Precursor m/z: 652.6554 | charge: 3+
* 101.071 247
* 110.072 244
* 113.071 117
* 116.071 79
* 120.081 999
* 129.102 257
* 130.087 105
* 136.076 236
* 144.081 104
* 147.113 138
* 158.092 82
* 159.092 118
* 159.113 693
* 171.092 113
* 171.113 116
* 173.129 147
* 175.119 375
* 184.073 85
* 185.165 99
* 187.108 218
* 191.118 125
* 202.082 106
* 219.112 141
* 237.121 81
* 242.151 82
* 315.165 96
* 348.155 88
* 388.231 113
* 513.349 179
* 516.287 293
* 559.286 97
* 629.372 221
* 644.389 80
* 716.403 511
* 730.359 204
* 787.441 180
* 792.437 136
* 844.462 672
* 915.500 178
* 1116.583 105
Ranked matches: {"SVQSGSFFSNAGASLQNVR": 0.99}
PTMs: none | Chemical formula: C83H130N26O29 | Mass error: -2.7 ppm | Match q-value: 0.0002 | Protein: ATP synthase subunit G (NCU00644, Q7SI08) | Residues: 125-143 | Neutral mass: 1954.944 Da | Order not shown by the fragments: S1-V2, S4-F8, S9-N10, N17-V18
Peak annotations: {"101.071": "imm. Q", "120.081": "imm. F", "158.092": "y1-NH3", "159.113": "a2", "175.119": "y1", "184.073": "internal-SN-H2O", "187.108": "b2", "202.082": "internal-SN", "242.151": "internal-LQ", "315.165": "b3", "388.231": "y3", "516.287": "y4", "629.372": "y5", "716.403": "y6", "787.441": "y7", "844.462": "y8", "915.500": "y9", "1116.583": "y11"}

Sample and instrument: Origin (species): Neurospora crassa. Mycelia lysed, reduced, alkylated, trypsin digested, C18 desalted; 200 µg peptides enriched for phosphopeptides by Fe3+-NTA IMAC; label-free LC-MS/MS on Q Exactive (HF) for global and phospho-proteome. Conditions of this sample: strain: FGSC 2489; genotype: wild type; medium: Vogel's salts, pre-grown on 2% sucrose; treatment: glucomannodextrins; dose: 2 mM; time: 2 minute. Enzymatic digestion was performed using trypsin.